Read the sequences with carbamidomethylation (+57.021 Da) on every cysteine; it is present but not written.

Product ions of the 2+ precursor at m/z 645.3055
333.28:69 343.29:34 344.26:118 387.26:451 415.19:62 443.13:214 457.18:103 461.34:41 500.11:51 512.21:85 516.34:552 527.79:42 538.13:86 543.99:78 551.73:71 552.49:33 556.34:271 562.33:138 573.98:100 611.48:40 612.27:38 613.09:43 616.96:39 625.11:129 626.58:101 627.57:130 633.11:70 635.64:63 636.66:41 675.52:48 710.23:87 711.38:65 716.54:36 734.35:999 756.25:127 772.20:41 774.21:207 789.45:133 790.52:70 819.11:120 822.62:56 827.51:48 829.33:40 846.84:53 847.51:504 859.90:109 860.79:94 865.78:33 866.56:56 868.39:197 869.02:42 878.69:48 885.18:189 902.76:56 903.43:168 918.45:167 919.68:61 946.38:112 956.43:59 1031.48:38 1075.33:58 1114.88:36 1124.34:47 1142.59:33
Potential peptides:
1. VDEVLSMEPDR 99%
Modifications: none | Monoisotopic mass: 1288.5969 Da | Precursor mass error: -0.4 ppm | Matched intensity: 51% | Bond coverage: 5 of 10 | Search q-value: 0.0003 | Observed mass: 1288.596 Da
Assigned peaks:
ion	m/z
b3+	344.26
y3+	387.26
b4+	443.13
y4+	516.34
b5-H2O+ or y9++	538.13
b5+	556.34
y6+	734.35
b7-H2O+	756.25
b7+	774.21
y7-H2O+	829.33
y7+	847.51
b8+	903.43
y8+	946.38

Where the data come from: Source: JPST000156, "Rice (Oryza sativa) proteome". In terms of species, the sample is from Oryza sativa. enzyme=trypsin. The instrument in this experiment was LTQ Orbitrap. Fragment m/z values are accurate only to about 0.5.